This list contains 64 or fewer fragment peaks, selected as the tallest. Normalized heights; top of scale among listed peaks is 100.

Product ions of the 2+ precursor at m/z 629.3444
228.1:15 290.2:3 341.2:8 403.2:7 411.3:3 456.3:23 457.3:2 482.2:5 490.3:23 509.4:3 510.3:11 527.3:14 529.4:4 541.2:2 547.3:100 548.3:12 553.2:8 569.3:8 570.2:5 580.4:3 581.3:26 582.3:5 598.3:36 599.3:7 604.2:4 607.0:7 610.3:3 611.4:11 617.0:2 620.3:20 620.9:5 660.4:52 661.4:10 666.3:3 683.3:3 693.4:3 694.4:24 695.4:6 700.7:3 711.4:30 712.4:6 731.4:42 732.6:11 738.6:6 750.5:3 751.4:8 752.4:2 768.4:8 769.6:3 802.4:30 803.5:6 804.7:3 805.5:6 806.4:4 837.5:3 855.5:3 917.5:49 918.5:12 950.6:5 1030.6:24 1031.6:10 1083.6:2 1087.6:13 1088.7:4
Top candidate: [+57.0215]-LGLDAALGSIDR (0.80)
Measured neutral mass: 1256.674 Da
Annotated peaks:
| m/z | ion |
|---|---|
| 228.1 | b2 |
| 290.2 | y2 |
| 341.2 | b3 |
| 403.2 | y3 |
| 456.3 | b4 |
| 457.3 | b4 isotope |
| 490.3 | y4 |
| 509.4 | b5-H2O |
| 510.3 | b5-NH3 |
| 527.3 | b5 |
| 547.3 | y5 |
| 548.3 | y5 isotope |
| 580.4 | b6-H2O |
| 581.3 | b6-NH3 |
| 582.3 | b6-NH3 isotope |
| 598.3 | b6 |
| 599.3 | b6 isotope |
| 620.3 | precursor-H2O 2+ |
| 660.4 | y6 |
| 661.4 | y6 isotope |
| 693.4 | b7-H2O |
| 694.4 | b7-NH3 |
| 695.4 | b7-NH3 isotope |
| 711.4 | b7 |
| 712.4 | b7 isotope |
| 731.4 | y7 |
| 732.6 | y7 isotope |
| 750.5 | b8-H2O |
| 768.4 | b8 |
| 769.6 | b8 isotope |
| 802.4 | y8 |
| 803.5 | y8 isotope |
| 837.5 | b9-H2O |
| 855.5 | b9 |
| 917.5 | y9 |
| 918.5 | y9 isotope |
| 950.6 | b10-H2O |
| 1030.6 | y10 |
| 1031.6 | y10 isotope |
| 1083.6 | b11 |
| 1087.6 | y11 |
| 1088.7 | y11 isotope |

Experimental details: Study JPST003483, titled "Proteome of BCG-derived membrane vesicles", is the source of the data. The sample originates from Mycobacterium tuberculosis variant bovis BCG. Recorded for this sample: strain: BCG; material: membrane vesicles; extract: SDS-PAGE in-gel tryptic digest. Cleavage enzyme: trypsin. Spectrometer: LTQ Orbitrap Velos Pro. Fragments were measured at unit resolution, so match them within 0.5 m/z.